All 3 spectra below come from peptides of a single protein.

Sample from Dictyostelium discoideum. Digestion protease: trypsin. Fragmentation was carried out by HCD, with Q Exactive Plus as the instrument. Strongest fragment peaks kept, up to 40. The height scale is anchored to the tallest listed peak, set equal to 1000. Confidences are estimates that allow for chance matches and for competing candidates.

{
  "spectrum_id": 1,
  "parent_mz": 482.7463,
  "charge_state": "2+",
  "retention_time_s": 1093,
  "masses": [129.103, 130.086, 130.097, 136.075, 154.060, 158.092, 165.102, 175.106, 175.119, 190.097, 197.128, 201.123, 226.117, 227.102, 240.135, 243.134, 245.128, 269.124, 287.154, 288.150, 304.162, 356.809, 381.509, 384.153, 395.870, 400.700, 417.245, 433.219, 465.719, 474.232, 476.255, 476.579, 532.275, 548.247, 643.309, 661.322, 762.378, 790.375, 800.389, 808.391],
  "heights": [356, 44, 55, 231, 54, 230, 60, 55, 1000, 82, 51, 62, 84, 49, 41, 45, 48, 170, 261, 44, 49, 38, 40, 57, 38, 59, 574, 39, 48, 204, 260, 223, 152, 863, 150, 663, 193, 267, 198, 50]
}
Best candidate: FREDLER (almost certain)
Fragment matches: {"175.119": "y1", "304.162": "y2", "417.245": "y3", "532.275": "y4", "433.219": "b3", "548.247": "b4", "790.375": "b6", "158.092": "y1-NH3", "800.389": "y6-NH3", "400.700": "y6-NH3 2+", "287.154": "b2-NH3", "762.378": "a6", "474.232": "parent-NH3 2+", "243.134": "int(LE)"}

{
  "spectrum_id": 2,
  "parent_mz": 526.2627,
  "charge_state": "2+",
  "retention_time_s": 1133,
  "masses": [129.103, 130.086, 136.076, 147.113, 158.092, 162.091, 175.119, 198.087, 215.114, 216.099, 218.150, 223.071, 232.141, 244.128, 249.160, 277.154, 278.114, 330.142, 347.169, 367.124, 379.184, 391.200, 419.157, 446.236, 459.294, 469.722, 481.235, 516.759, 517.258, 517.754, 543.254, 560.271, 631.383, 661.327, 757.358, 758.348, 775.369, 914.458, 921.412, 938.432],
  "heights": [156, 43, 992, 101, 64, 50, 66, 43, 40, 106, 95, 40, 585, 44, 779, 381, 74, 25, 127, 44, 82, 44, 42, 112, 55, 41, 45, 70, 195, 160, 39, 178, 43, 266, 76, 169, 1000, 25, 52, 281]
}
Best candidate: IYNTNVDGR (almost certain)
Fragment matches: {"175.119": "y1", "232.141": "y2", "347.169": "y3", "446.236": "y4", "661.327": "y6", "775.369": "y7", "938.432": "y8", "469.722": "y8 2+", "277.154": "b2", "391.200": "b3", "158.092": "y1-NH3", "215.114": "y2-NH3", "330.142": "y3-NH3", "543.254": "y5-NH3", "757.358": "y7-H2O", "758.348": "y7-NH3", "379.184": "y7-H2O 2+", "921.412": "y8-NH3", "249.160": "a2", "517.258": "parent-H2O 2+", "517.754": "parent-NH3 2+", "198.087": "int(NT-H2O)", "216.099": "int(NT)", "278.114": "int(YN)", "136.076": "immonium Y"}

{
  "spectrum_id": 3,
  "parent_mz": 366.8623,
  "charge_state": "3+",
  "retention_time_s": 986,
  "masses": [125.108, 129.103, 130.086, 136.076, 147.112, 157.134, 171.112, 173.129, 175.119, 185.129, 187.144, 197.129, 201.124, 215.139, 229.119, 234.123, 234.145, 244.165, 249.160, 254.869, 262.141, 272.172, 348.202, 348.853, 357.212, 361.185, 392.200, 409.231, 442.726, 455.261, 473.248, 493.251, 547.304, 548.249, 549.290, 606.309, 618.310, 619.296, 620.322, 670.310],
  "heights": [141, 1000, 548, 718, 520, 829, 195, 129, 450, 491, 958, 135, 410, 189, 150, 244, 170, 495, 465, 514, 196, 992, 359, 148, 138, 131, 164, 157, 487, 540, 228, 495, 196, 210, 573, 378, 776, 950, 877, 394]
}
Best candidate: LTTIM[Oxidation]NHPR (almost certain)
Fragment matches: {"175.119": "y1", "272.172": "y2", "409.231": "y3", "262.141": "y4 2+", "670.310": "y5", "392.200": "y6 2+", "442.726": "y7 2+", "493.251": "y8 2+", "215.139": "b2", "606.309": "y5-CH4SO", "197.129": "b2-H2O", "187.144": "a2", "361.185": "parent-NH3 3+"}

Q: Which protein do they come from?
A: Small ribosomal subunit protein uS13 (rps18, Q869U7).

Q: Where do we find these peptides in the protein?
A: IYNTNVDGR (17-25), LTTIMNHPR (69-77), FREDLER (109-115).

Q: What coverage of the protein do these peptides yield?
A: Covered residues: 25/154 (16%).